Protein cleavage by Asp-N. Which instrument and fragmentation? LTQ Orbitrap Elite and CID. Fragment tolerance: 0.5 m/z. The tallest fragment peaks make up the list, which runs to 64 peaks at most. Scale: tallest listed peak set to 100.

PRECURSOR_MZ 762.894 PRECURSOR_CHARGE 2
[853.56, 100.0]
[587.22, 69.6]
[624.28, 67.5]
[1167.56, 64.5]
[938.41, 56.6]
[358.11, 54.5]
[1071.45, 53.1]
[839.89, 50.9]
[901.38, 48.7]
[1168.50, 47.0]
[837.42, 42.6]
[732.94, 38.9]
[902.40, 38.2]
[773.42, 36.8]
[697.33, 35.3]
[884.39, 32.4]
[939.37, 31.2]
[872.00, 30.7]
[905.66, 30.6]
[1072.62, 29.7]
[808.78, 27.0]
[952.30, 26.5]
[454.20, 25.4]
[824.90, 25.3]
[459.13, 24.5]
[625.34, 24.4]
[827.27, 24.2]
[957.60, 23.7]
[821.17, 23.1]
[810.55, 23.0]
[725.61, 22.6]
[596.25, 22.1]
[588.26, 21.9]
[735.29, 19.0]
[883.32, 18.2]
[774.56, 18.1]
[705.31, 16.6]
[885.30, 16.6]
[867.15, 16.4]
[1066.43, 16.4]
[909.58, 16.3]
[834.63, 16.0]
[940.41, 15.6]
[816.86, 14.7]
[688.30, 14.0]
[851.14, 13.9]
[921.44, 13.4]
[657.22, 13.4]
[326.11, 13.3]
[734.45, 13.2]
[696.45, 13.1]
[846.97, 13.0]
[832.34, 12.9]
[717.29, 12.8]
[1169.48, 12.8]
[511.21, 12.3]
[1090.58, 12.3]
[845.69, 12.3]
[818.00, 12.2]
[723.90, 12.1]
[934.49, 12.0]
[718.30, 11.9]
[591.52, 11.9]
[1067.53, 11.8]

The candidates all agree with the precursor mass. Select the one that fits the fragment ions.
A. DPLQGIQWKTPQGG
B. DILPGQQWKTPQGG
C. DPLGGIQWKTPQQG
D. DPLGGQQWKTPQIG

Answer A: DPLQGIQWKTPQGG. Matched fragment ions of the b and y series: 17 for A, 12 for B, 5 for C and 6 for D.

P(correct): 99%
Marked peaks: b(3) = 326.11, y(4) = 358.11, b(4) = 454.20, y(5) = 459.13, b(5) = 511.21, y(6) = 587.22, y(6) M+1 = 588.26, a(6) = 596.25, b(6) = 624.28, b(6) M+1 = 625.34, y(13)++ = 705.31, b(7)-NH3 = 735.29, y(7) = 773.42, y(7) M+1 = 774.56, y(8) = 901.38, b(8)-NH3 = 921.44, b(8) = 938.41, b(8) M+1 = 939.37, b(9) = 1066.43, b(9) M+1 = 1067.53, y(10) = 1071.45, y(10) M+1 = 1072.62, b(10) = 1167.56, b(10) M+1 = 1168.50